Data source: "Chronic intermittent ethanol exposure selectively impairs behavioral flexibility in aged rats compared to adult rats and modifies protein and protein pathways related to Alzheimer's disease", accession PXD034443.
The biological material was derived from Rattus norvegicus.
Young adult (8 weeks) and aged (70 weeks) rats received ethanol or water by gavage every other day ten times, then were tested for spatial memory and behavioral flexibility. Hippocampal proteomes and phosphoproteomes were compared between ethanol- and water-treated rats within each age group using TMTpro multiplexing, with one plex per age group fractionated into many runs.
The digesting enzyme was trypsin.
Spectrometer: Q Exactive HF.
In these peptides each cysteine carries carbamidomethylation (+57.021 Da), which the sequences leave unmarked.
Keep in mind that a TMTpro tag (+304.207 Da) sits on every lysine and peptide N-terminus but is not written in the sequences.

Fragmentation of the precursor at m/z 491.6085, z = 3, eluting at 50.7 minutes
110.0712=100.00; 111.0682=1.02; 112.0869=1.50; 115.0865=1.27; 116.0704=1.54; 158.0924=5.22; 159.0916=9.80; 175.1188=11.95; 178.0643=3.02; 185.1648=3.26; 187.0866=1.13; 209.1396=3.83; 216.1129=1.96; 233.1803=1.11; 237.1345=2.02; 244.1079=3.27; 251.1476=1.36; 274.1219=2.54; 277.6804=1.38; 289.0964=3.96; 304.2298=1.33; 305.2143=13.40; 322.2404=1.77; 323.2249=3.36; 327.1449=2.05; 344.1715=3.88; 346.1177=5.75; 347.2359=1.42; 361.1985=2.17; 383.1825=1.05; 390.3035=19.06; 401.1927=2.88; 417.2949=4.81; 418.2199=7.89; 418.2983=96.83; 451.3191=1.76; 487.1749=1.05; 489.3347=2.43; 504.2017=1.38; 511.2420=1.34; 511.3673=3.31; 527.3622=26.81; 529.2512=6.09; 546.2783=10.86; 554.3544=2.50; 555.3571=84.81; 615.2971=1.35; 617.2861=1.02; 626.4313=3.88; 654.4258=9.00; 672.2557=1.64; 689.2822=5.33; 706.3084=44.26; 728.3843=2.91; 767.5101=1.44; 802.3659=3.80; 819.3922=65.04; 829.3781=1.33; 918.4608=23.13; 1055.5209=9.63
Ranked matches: {"LHVLCQGWR": 0.99}
Modifications: only the fixed ones
Elemental formula: C60[13C]7H106N18[15N]2O15S
Theoretical neutral mass: 1471.8043 Da
Precursor mass error: -0.4 ppm
Bonds covered: 8 of 8
Measured neutral mass: 1471.804 Da
Annotated peaks: 110.0712 immonium H | 112.0869 immonium R-NH3 | 158.0924 y_1-NH3 | 159.0916 immonium W | 175.1188 y_1 | 209.1396 int. HV-CO | 216.1129 int. GW-CO | 237.1345 int. HV | 244.1079 int. GW | 274.1219 int. LC | 289.0964 int. CQ | 305.2143 cleaved tag | 344.1715 y_2-NH3 | 346.1177 int. CQG | 361.1985 y_2 | 390.3035 a_1 | 401.1927 y_3-NH3 | 418.2199 y_3 | 418.2983 b_1 | 527.3622 a_2 | 529.2512 y_4-NH3 | 546.2783 y_4 | 555.3571 b_2 | 626.4313 a_3 | 654.4258 b_3 | 689.2822 y_5-NH3 | 706.3084 y_5 | 767.5101 b_4 | 802.3659 y_6-NH3 | 819.3922 y_6 | 918.4608 y_7 | 1055.5209 y_8